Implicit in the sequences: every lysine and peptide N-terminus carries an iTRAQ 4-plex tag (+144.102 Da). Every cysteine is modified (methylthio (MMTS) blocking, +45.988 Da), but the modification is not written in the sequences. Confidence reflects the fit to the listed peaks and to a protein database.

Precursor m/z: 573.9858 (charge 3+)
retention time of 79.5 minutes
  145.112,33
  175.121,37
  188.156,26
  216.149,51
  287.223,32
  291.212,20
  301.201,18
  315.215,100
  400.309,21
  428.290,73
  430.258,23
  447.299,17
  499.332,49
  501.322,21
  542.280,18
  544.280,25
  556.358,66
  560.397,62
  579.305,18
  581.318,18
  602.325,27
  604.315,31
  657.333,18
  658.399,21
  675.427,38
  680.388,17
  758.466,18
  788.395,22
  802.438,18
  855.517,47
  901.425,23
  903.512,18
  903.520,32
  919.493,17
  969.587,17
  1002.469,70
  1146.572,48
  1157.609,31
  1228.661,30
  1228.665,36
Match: AVIAGM[Oxidation]NPMDLKR - secure
Molecular formula: C68[13C]6H130N20[15N]2O20S2
Explained intensity: 51%
Bonds covered: 9 of 12
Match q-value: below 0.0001
Source protein: Chaperonin GroEL (groEL, B5EN19)
Position in protein: 106-118
Observed mass: 1718.936 Da
Assigned peaks:
b2 315.215
b3 428.290
b5 556.358
y3 560.397
b1 216.149
b4 499.332
y8-H2O 1146.572
y4 675.427
y1 175.121
a2 287.223
y6 903.520
y10-CH4SO 1228.661
y4-NH3 658.399
a3 400.309

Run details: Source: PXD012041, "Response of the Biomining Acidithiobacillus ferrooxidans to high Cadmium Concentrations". The sample under study is from Acidithiobacillus ferrooxidans ATCC 53993. Experimental condition: strain: ATCC 53993; material: cells; itraq mix: control (114), adapted to 100 mM CdSO4 (115), 60 min shock in 75 mM CdSO4 (116). Digestion of the proteins employed trypsin. Instrument = TripleTOF 5600.